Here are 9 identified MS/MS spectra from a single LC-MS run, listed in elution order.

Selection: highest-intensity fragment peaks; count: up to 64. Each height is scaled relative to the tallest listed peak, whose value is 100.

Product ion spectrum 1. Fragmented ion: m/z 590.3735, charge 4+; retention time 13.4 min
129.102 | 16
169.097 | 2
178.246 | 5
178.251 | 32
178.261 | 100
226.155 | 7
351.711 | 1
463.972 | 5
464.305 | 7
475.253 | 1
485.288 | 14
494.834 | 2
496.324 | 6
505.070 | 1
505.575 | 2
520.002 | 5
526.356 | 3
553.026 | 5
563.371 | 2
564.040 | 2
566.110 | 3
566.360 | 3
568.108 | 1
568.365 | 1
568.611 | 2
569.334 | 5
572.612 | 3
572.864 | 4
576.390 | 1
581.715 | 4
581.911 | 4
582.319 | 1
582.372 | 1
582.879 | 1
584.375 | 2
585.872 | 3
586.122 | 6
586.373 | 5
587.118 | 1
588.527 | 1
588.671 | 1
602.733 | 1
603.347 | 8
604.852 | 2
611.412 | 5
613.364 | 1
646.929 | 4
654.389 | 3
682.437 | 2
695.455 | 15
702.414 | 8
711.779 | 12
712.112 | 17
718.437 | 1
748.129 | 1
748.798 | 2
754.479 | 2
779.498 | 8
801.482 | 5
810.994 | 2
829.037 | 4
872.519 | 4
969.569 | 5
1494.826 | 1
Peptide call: PKGKKAKGKKVAPAPAVVKKQEA
Confidence: high, 99%
Runners-up: none
PTMs: none
Elemental formula: C107H192N32O27
Intensity explained: 47%
Backbone bonds with an ion: 13 of 22
Organism: Homo sapiens
Matched peaks:
226.155 b2
351.711 y6^2+
463.972 b14^3+
464.305 b14^3+ isotope
475.253 y4
485.288 y9^2+
496.324 b15^3+
520.002 b16^3+
526.356 b10^2+
553.026 b17^3+
566.110 y22^4+
566.360 y22^4+ isotope
569.334 y11^2+
585.872 prec-H2O^4+
586.122 prec-NH3^4+
586.373 prec-NH3^4+ isotope
603.347 y5
604.852 y12^2+
611.412 b12^2+
654.389 y13^2+
695.455 b14^2+
702.414 y6
711.779 y21^3+
712.112 y21^3+ isotope
718.437 y14^2+
754.479 y22^3+
779.498 b16^2+
801.482 y7
810.994 y16^2+
829.037 b17^2+
872.519 y8
969.569 y9

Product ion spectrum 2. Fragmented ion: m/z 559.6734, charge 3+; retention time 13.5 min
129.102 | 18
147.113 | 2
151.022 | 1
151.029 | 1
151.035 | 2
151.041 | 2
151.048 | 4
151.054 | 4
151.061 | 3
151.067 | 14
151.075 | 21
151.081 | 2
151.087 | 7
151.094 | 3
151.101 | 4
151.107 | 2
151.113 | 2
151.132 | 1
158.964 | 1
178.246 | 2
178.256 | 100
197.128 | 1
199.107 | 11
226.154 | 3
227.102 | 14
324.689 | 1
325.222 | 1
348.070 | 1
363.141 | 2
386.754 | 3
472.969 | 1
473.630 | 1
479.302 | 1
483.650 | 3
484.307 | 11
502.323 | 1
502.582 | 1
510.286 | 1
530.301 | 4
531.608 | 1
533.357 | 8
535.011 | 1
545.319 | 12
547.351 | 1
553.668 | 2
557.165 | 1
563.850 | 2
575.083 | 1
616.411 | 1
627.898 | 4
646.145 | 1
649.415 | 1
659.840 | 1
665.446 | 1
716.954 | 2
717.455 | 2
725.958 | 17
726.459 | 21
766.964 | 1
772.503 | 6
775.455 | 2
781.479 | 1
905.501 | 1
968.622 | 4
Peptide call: PEPVKSAPVPKKGSKK
Confidence: fairly high, 90%
Runners-up: none
PTMs: none
Elemental formula: C76H133N21O21
Intensity explained: 35%
Backbone bonds with an ion: 7 of 15
Organism: Homo sapiens
Matched peaks:
129.102 y1-H2O
147.113 y1
199.107 a2
227.102 b2
325.222 internal PVK
386.754 y7^2+
484.307 y14^3+
547.351 y5
553.668 prec-H2O^3+
563.850 y11^2+
627.898 y12^2+
716.954 y14-H2O^2+
717.455 y14-H2O^2+ isotope
725.958 y14^2+
726.459 y14^2+ isotope
772.503 y7
781.479 y15-H2O^2+
905.501 b9
968.622 y9

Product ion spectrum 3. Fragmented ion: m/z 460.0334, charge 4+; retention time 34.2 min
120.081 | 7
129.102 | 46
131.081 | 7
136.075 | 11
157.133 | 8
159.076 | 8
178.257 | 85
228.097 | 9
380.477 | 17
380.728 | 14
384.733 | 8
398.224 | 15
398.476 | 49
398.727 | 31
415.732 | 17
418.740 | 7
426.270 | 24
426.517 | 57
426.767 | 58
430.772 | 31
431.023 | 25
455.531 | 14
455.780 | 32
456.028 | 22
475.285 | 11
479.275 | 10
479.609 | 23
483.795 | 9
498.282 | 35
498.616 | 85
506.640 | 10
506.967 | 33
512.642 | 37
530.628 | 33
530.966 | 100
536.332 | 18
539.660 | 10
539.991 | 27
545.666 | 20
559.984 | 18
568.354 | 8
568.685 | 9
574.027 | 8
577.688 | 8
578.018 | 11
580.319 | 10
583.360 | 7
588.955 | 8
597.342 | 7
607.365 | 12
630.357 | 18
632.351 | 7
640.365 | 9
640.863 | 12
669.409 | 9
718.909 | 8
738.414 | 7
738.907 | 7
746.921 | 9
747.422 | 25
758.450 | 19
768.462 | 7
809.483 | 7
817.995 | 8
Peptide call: QQRAIKQIIKGRDVIA
Confidence: fairly high, 90%
Runners-up: none
PTMs: none
Elemental formula: C80H145N27O22
Intensity explained: 18%
Backbone bonds with an ion: 7 of 15
Organism: Homo sapiens
Matched peaks:
418.740 b7-NH3^2+
455.531 prec-H2O^4+
455.780 prec-NH3^4+
456.028 prec-NH3^4+ isotope
475.285 b8-NH3^2+
483.795 b8^2+
512.642 b13^3+
545.666 b14^3+
580.319 b5-NH3
583.360 b15^3+
597.342 b5
630.357 y6
758.450 y7
768.462 b13^2+
809.483 b14-NH3^2+
817.995 b14^2+

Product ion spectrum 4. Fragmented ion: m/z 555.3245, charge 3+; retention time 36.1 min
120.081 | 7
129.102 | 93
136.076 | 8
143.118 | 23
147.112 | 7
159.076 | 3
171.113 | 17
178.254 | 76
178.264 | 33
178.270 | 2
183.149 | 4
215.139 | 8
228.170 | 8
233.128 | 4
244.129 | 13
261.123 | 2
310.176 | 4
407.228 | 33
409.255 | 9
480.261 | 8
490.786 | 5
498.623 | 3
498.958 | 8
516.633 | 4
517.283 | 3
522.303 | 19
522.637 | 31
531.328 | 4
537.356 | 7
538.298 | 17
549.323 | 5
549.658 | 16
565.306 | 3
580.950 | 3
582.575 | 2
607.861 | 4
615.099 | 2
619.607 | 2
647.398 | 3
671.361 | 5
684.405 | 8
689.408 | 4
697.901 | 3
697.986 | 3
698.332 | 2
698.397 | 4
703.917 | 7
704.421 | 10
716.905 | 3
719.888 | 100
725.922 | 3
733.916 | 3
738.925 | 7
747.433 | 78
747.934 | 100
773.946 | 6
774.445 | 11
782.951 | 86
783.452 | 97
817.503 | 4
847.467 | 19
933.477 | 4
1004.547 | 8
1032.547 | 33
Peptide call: VASFRKKYELRAPV
Confidence: high, 99%
Runners-up: none
PTMs: none
Elemental formula: C77H126N22O19
Intensity explained: 52%
Backbone bonds with an ion: 8 of 13
Organism: Homo sapiens
Matched peaks:
120.081 imm(F)
136.076 imm(Y)
143.118 a2
171.113 b2
215.139 y2
409.255 b7^2+
490.786 b8^2+
498.623 y12^3+
522.303 y13^3+
522.637 y13^3+ isotope
549.323 prec-H2O^3+
684.405 y6
689.408 b6
703.917 y11^2+
704.421 y11^2+ isotope
716.905 b12-NH3^2+
738.925 y12-NH3^2+
747.433 y12^2+
747.934 y12^2+ isotope
773.946 b13^2+
774.445 y13-NH3^2+
782.951 y13^2+
783.452 y13^2+ isotope
817.503 b7
847.467 y7

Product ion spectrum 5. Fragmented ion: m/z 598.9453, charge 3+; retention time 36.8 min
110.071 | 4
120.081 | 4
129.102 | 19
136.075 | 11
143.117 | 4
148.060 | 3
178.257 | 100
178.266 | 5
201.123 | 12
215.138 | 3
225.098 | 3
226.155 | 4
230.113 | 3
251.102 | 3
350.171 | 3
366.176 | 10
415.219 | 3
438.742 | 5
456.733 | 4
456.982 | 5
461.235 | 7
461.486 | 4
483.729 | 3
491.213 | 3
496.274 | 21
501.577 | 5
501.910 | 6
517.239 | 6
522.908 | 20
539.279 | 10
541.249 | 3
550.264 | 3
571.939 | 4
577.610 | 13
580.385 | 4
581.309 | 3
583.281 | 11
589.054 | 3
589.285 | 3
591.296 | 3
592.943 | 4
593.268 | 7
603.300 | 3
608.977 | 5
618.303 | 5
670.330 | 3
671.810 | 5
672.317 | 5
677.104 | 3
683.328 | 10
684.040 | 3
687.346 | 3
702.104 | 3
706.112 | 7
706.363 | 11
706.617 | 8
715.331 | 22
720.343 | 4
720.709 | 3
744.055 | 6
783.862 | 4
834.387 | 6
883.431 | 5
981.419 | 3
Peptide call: DLHSYVVM[+15.9949]NHGRSYT
Confidence: high, 99%
Runners-up: none
PTMs: oxidation on M8
Elemental formula: C77H115N23O25S
Intensity explained: 31%
Backbone bonds with an ion: 8 of 14
Organism: Homo sapiens
Matched peaks:
110.071 imm(H)
136.075 imm(Y)
201.123 a2
350.171 internal SYV
366.176 b3
491.213 y8^2+
522.908 y13^3+
577.610 prec-CH4SO^3+
583.281 y5
592.943 prec-H2O^3+
593.268 prec-NH3^3+
671.810 y11^2+
672.317 y11^2+ isotope
687.346 a6
715.331 b6
720.343 y6
783.862 y13^2+
834.387 y7
981.419 y8

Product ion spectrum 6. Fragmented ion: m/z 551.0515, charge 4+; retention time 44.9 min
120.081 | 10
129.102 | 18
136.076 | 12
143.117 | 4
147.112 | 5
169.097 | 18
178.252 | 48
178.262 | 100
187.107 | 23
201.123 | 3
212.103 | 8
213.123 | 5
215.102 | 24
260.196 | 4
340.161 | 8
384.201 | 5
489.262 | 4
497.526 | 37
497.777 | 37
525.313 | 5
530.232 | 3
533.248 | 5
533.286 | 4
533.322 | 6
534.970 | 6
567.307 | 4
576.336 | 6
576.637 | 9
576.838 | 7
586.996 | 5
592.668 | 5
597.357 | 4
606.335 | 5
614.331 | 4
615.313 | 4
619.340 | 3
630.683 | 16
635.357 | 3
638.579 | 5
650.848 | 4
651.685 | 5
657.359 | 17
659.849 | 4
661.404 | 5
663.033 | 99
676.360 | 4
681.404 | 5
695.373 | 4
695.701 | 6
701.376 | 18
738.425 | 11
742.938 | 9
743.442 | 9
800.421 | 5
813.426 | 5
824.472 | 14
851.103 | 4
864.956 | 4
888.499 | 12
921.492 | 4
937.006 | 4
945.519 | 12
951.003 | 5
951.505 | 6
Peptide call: VDPNQYYKIRSQAIHQLK
Confidence: high, 99%
Runners-up: none
PTMs: none
Elemental formula: C99H157N29O28
Intensity explained: 50%
Backbone bonds with an ion: 11 of 17
Organism: Homo sapiens
Matched peaks:
129.102 y1-H2O
136.076 imm(Y)
147.112 y1
187.107 a2
215.102 b2
260.196 y2
340.161 internal PNQ
497.526 y16^4+
497.777 y16^4+ isotope
525.313 y4
592.668 y14^3+
597.357 y10^2+
630.683 y15^3+
661.404 y11^2+
663.033 y16^3+
701.376 y17^3+
742.938 y12^2+
743.442 y12^2+ isotope
824.472 y13^2+
888.499 y14^2+
937.006 y15-NH3^2+
945.519 y15^2+

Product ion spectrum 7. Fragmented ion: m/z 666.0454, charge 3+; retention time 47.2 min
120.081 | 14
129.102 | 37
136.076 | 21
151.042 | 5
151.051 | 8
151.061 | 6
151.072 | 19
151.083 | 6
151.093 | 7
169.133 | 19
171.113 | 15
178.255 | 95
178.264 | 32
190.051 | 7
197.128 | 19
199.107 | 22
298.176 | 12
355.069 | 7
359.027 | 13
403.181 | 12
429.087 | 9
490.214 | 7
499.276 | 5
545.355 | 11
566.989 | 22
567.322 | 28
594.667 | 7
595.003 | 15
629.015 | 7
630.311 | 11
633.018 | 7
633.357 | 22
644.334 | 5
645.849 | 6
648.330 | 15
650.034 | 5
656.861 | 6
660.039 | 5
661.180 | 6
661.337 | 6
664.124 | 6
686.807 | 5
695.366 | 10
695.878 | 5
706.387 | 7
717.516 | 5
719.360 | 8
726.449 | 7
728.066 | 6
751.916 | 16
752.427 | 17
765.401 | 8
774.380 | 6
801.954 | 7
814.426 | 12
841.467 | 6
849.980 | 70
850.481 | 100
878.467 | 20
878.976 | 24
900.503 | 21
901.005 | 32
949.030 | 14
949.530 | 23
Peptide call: VPTPVITWRKVTKSPEGT
Confidence: fairly high, 90%
Runners-up: none
PTMs: none
Elemental formula: C91H150N24O26
Intensity explained: 41%
Backbone bonds with an ion: 7 of 17
Organism: Homo sapiens
Matched peaks:
169.133 a2
197.128 b2
298.176 b3
403.181 y4
490.214 y5
566.989 y15^3+
567.322 y15^3+ isotope
633.018 y17^3+
660.039 prec-H2O^3+
719.360 y7
751.916 y13^2+
841.467 y15-NH3^2+
849.980 y15^2+
850.481 y15^2+ isotope
900.503 y16^2+
901.005 y16^2+ isotope
949.030 y17^2+
949.530 y17^2+ isotope

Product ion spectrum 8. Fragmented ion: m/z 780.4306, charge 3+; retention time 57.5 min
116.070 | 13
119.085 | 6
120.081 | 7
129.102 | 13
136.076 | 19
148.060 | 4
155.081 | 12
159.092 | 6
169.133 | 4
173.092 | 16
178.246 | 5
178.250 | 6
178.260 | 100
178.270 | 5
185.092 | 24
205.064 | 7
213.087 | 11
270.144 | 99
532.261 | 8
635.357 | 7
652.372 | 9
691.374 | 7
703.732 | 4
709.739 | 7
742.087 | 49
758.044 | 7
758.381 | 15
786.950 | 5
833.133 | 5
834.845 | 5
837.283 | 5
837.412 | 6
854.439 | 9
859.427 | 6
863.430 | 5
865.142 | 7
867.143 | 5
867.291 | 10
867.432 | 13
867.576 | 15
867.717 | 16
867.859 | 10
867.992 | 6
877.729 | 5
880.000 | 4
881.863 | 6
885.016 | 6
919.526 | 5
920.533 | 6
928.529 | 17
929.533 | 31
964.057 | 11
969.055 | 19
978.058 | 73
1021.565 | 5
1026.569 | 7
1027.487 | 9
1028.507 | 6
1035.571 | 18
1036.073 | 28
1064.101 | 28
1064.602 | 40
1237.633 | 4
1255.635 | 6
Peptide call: DPPSSPVKGYRIVYKPVSVPGP
Confidence: fairly high, 90%
Runners-up: none
PTMs: none
Elemental formula: C109H171N27O30
Intensity explained: 41%
Backbone bonds with an ion: 7 of 21
Organism: Homo sapiens
Matched peaks:
116.070 y1
136.076 imm(Y)
155.081 y2-H2O
173.092 y2
185.092 a2
213.087 b2
270.144 y3
652.372 y7
709.739 y20^3+
742.087 y21^3+
1026.569 b19-H2O^2+
1028.507 b10
1035.571 b19^2+
1036.073 b19^2+ isotope
1064.101 y20^2+
1064.602 y20^2+ isotope

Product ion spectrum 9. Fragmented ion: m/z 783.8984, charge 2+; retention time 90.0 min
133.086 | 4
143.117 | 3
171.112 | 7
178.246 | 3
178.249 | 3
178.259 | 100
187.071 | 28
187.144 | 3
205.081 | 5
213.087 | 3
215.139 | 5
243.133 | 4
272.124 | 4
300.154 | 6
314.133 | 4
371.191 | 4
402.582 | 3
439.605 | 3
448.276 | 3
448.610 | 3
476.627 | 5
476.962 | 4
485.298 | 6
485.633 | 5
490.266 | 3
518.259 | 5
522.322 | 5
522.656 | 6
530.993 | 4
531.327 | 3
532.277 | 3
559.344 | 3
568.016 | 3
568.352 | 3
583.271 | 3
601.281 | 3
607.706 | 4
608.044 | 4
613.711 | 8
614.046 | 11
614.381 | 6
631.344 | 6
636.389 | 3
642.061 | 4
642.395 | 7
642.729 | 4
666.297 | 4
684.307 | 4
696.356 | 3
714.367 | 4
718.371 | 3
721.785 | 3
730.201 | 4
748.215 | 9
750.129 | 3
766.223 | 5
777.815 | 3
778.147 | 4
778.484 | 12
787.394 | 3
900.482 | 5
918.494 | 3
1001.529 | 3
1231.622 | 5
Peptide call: VAEAFLSSLTETIEG
Confidence: high, 99%
Runners-up: none
PTMs: none
Elemental formula: C69H111N15O26
Intensity explained: 23%
Backbone bonds with an ion: 8 of 14
Organism: Homo sapiens
Matched peaks:
143.117 a2
171.112 b2
187.071 y2-H2O
205.081 y2
272.124 internal AEA
300.154 b3
371.191 b4
490.266 a5
518.259 b5
631.344 b6
718.371 b7
787.394 b8-H2O
900.482 b9-H2O
918.494 b9
1001.529 b10-H2O
1231.622 b12-H2O

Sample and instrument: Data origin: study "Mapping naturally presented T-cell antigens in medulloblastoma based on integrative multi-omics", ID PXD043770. Sampled organism(s): Homo sapiens. Experimental condition: material: brain tumor tissue; clinical group: medulloblastoma; extract: HLA class II immunoprecipitation (Tü39 and L243). Proteolytic digestion was not part of the sample preparation. Fragmentation was carried out by HCD, with Orbitrap Fusion Lumos as the instrument.